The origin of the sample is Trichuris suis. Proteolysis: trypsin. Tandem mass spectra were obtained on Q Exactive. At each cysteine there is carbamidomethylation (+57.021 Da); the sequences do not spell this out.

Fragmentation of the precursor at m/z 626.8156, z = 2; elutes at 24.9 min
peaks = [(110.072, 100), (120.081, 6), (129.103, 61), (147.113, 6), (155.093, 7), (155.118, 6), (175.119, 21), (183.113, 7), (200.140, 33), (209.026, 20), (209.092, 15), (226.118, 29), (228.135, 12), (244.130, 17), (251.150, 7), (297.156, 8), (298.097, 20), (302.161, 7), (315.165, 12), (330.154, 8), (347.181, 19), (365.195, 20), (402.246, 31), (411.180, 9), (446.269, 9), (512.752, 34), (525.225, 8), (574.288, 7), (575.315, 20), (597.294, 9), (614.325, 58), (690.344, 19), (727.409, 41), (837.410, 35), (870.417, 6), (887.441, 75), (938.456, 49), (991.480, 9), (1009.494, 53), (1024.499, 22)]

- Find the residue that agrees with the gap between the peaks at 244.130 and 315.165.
  The interval measures 71.035 and matches alanine (A), residue mass 71.037.

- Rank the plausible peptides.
  DKATFDEIASR, probability 90%

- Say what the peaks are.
  1009.494 is y9 | 938.456 is y8 | 837.410 is y7 | 226.118 is b2-H2O | 175.119 is y1 | 575.315 is y5 | 690.344 is y6 | 244.130 is b2 | 315.165 is b3 | 446.269 is y4 | 991.480 is b9 | 297.156 is b3-H2O | 120.081 is immonium F

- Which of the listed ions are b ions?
  b2, b3 and b9.

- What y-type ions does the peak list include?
  y1, y4, y5, y6, y7, y8 and y9.

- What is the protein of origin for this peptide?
  Calreticulin (M513_04102, A0A085NG03), residues 366 to 376.